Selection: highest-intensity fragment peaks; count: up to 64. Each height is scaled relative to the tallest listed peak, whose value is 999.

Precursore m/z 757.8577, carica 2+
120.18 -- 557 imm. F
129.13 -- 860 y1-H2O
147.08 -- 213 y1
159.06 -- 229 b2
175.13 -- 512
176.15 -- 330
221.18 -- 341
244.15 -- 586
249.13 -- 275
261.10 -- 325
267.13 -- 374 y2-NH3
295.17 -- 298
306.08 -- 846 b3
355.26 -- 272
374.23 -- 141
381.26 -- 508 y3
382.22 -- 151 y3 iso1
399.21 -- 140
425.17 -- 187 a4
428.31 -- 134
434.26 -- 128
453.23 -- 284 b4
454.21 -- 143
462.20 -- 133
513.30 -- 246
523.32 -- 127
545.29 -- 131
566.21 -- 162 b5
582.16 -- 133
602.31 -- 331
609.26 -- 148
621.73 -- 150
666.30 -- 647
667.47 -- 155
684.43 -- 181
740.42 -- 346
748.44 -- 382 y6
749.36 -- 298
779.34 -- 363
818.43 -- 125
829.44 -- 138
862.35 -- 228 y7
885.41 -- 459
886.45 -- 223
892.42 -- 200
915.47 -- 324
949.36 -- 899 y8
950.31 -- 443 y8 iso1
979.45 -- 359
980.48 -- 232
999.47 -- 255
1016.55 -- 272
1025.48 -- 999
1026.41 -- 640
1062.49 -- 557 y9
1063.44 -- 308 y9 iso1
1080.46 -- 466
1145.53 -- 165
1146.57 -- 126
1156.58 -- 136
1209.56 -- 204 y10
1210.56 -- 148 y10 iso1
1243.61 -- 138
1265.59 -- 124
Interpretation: SAFFLSNGM(ox)YPHK (high)
Chemical formula: C70H99N17O19S
Calculated mass: 1513.7024 Da
Precursor error: -1.0 ppm
Share of listed intensity explained: 38%
Backbone bonds with an ion: 8 of 12
Measured neutral mass: 1513.701 Da
Order not fixed by the main ion series: S1-A2, G8-Y10, P11-H12

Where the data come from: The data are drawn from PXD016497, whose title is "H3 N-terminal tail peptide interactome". Organism of origin: Xenopus laevis. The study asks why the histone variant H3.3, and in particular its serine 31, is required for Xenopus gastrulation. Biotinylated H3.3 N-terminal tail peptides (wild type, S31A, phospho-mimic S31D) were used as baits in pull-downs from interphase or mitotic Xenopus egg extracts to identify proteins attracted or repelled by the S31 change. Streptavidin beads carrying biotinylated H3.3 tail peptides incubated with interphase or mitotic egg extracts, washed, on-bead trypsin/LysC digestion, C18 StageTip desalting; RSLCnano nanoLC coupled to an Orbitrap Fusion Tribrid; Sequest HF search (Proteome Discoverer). Conditions of this sample: material: egg extract; extract: biotinylated H3.3 N-terminal tail peptide pull-down, streptavidin beads. Proteolysis was carried out with trypsin. Fragmentation | HCD. Low-resolution MS/MS; allow 0.5 m/z on fragment masses.